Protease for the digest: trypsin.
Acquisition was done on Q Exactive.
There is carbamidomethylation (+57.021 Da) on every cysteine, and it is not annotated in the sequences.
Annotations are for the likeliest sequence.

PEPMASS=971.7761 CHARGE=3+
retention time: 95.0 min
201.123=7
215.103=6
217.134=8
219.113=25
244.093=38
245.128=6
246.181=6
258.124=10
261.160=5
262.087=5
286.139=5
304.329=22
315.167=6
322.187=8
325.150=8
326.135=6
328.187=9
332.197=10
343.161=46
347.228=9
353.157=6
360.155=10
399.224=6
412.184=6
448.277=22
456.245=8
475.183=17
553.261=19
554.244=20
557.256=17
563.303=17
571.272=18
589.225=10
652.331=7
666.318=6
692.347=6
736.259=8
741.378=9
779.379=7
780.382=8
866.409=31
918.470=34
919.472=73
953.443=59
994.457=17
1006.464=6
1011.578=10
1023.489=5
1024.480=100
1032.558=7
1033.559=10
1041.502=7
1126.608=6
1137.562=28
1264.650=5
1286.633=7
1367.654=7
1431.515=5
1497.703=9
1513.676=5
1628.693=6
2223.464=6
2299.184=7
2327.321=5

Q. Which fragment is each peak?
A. 246.181 [y2]; 347.228 [y3]; 448.277 [y4]; 563.303 [y5]; 692.347 [y6]; 779.379 [y7]; 866.409 [y8]; 953.443 [y9]; 1024.480 [y10]; 1137.562 [y11]; 1513.676 [y14]; 1628.693 [y15]; 244.093 [b2]; 343.161 [b3]; 456.245 [b4]; 571.272 [b5]; 741.378 [b7]; 1041.502 [b9]; 1006.464 [y10-18]; 325.150 [b3-18]; 326.135 [b3-17]; 553.261 [b5-18]; 554.244 [b5-17]; 652.331 [b6-18]; 1023.489 [b9-18]; 315.167 [a3]; 201.123 [internal-TV]; 215.103 [internal-DV]; 217.134 [internal-PF-28]; 245.128 [internal-PF]; 258.124 [internal-AW]; 262.087 [internal-NM[Oxidation]]; 286.139 [internal-DVA]; 328.187 [internal-DVL]; 360.155 [internal-PFD]; 399.224 [internal-LDVA]; 475.183 [internal-PFDD]; 589.225 [internal-PFDDN]; 736.259 [internal-PFDDNM[Oxidation]]

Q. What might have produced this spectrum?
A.
  QDVLDVAWNPFDDNM[Oxidation]IASSSEDTTVK (confidence 99%)

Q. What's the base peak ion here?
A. What appears at m/z 1024.480 is y10, namely the last 10 residues (ASSSEDTTVK), charge 1+.

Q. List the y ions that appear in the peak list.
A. y2, y3, y4, y5, y6, y7, y8, y9, y10, y11, y14 and y15.

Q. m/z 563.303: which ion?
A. The ion observed at m/z 563.303 is y5. It represents the last 5 residues (DTTVK), charge 1+.